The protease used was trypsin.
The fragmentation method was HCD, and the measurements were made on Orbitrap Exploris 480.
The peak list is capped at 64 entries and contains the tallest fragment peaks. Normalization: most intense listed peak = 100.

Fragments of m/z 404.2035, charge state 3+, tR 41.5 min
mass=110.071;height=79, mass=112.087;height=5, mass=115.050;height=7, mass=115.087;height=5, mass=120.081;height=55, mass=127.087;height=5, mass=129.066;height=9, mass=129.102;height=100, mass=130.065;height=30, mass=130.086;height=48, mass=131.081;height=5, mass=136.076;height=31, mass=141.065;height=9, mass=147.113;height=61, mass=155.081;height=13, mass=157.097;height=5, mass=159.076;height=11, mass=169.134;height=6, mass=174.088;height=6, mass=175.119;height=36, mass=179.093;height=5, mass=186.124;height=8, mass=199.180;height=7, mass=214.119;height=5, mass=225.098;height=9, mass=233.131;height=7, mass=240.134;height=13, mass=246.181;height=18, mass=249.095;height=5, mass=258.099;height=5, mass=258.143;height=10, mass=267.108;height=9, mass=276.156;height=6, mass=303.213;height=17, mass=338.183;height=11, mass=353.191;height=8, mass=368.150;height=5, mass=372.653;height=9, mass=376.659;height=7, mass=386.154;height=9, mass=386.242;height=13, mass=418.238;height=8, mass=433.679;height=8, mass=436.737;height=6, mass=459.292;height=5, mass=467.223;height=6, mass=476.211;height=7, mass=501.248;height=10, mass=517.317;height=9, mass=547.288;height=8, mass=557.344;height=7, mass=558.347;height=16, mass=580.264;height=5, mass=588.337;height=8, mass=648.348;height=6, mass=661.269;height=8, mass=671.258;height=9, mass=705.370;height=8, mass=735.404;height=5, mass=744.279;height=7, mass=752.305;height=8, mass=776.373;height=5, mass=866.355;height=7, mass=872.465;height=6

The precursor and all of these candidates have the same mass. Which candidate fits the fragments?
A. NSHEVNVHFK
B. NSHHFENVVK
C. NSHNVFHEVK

Option B: NSHHFENVVK. b and y ions matched to peaks: 3 for A, 11 for B and 4 for C.

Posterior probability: 99%
What each peak is: [(147.113, "y1"), (246.181, "y2"), (459.292, "y4"), (588.337, "y5"), (735.404, "y6"), (872.465, "y7"), (436.737, "y7++"), (752.305, "b6"), (376.659, "b6++"), (866.355, "b7"), (433.679, "b7++"), (129.102, "y1-H2O"), (130.086, "y1-NH3"), (368.150, "b6-NH3++"), (174.088, "a2"), (110.071, "immonium H"), (120.081, "immonium F")]